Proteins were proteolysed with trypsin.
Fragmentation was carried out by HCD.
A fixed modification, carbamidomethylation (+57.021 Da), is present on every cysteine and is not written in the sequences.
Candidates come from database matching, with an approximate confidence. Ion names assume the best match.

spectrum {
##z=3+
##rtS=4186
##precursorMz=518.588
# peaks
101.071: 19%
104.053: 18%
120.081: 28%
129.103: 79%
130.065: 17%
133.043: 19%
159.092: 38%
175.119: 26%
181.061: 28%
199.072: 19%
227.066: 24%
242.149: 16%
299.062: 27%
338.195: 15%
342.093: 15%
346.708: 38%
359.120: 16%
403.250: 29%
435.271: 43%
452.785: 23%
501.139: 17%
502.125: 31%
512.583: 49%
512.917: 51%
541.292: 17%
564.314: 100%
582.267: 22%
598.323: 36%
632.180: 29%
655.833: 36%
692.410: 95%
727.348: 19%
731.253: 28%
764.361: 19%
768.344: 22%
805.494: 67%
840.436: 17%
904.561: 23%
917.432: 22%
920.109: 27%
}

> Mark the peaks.
y1 +R	175.12
y3 +FL	435.27
y4 +E	564.31
y5 +K	692.41
y5(2+)	346.71
y6 +L	805.49
y6(2+)	403.25
y7 +V	904.56
y7(2+)	452.79
y9(2+) +CM	598.32
y10(2+) +D	655.83
b3 +QDD	359.12
y5-17(2+)	338.20
b2-17	227.07
b3-17	342.09
b4-18	501.14
b4-17	502.13
b5-18	632.18
b6-18	731.25
a1	101.07
prec-18(3+)	512.58
M immonium	104.05
F immonium	120.08
C(cam) immonium	133.04
prec-18(3+)+i	512.92

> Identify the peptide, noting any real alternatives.
QDDCMVLKEFLR (confidence 99%)

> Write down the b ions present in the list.
b3.

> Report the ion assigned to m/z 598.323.
You are looking at y9(2+) at m/z 598.323, which corresponds to the last 9 residues (CMVLKEFLR), charge 2+.

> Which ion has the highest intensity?
Identity of m/z 564.314: y4 - the last 4 residues (EFLR), charge 1+.